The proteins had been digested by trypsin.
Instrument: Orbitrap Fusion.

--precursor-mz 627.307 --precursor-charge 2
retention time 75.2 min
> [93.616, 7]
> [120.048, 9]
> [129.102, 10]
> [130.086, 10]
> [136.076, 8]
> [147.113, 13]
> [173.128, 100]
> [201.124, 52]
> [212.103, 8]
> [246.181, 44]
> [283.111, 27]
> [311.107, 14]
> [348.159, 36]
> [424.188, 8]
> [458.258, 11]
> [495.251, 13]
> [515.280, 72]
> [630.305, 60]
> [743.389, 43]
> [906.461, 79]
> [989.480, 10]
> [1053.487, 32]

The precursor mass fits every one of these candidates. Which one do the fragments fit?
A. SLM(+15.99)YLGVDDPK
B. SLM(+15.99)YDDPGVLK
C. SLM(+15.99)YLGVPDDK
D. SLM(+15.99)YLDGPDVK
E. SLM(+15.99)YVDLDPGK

It's D: SLM(+15.99)YLDGPDVK. b and y ion matches: 7 for A, 6 for B, 7 for C, 10 for D and 6 for E.

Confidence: confident, 99%
Explained peaks: 173.128 a(2); 906.461 y(8); 515.280 y(5); 630.305 y(6); 201.124 b(2); 246.181 y(2); 743.389 y(7); 348.159 b(3); 1053.487 y(9); 283.111 M(+15.99)Y-CO internal; 311.107 M(+15.99)Y internal; 147.113 y(1); 458.258 y(4); 130.086 y(1)-NH3; 129.102 y(1)-H2O; 424.188 LM(+15.99)Y internal; 136.076 imm. Y